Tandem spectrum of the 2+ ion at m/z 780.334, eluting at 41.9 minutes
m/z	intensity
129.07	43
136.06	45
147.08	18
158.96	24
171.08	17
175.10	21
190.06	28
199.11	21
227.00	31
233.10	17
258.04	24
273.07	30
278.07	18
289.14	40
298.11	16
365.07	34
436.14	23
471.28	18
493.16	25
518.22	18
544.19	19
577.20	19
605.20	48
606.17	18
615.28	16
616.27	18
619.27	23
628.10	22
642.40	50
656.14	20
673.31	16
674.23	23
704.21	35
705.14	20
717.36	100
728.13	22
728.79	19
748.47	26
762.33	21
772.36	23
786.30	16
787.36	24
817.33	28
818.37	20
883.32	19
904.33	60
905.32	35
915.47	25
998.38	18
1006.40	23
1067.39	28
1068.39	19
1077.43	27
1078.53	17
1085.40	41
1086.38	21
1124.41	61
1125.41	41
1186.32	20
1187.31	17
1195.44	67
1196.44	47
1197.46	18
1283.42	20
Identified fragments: [(175.10, "y(1) +R"), (289.14, "y(2) +N"), (518.22, "y(4) +ND"), (605.20, "y(5) +S"), (704.21, "y(6) +V"), (817.33, "y(7) +L"), (904.33, "y(8) +S"), (1067.39, "y(9) +Y"), (1124.41, "y(10) +G"), (1195.44, "y(11) +A"), (365.07, "b(2) +[+57.0215]-C[+57.0215]M[+15.9949]"), (436.14, "b(3) +A"), (493.16, "b(4) +G"), (656.14, "b(5) +Y"), (190.06, "a(1)"), (628.10, "a(5)"), (136.06, "Imm-Y"), (606.17, "y(5) iso1"), (705.14, "y(6) iso1"), (905.32, "y(8) iso1"), (1068.39, "y(9) iso1"), (1125.41, "y(10) iso1"), (1196.44, "y(11) iso1")]
Likeliest peptide: [+57.0215]-C[+57.0215]M[+15.9949]AGYSLVSNDNR
Confidence in the match: 90%
Mods: carbamidomethylation on the N-terminus, carbamidomethylation on C1 and oxidation on M2; Calculated monoisotopic mass: 1558.6504 Da; Bonds covered: 10 of 12; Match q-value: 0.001; Protein match: Uncharacterized protein (A0A913XE27); Protein positions: 198-210; Taxon: Exaiptasia diaphana; Neutral mass: 1558.653 Da; Order not shown by the fragments: C1-M2, N10-D11

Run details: Species of origin: Exaiptasia diaphana. Protein digestion was performed with trypsin. Spectra were acquired by HCD fragmentation; the instrument was Orbitrap Fusion Lumos. Fragment masses are of low resolution, good to about 0.5 m/z.